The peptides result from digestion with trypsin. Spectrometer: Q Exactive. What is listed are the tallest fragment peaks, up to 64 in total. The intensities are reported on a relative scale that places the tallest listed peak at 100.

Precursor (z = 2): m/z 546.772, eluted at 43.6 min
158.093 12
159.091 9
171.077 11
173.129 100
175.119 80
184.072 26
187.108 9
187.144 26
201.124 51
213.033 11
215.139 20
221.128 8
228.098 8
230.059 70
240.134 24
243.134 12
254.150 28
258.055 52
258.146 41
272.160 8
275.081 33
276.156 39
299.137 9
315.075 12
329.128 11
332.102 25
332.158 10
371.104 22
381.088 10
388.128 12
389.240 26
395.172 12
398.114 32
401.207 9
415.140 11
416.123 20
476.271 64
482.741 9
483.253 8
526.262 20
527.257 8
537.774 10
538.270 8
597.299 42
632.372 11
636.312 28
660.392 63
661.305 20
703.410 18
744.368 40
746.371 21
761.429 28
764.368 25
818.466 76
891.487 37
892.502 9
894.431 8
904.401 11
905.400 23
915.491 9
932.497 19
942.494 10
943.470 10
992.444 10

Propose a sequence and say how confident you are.
C(+57.02)NGTIASLEK
Estimated probability: 99%

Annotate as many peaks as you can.
254.150: internal-GTI-H2O
258.055: b2-NH3
258.146: y2-H2O
272.160: internal-GTI
275.081: b2
276.156: y2
315.075: b3-NH3
332.102: b3
389.240: y3
415.140: b4-H2O
416.123: b4-NH3
476.271: y4
660.392: y6
818.466: y8
932.497: y9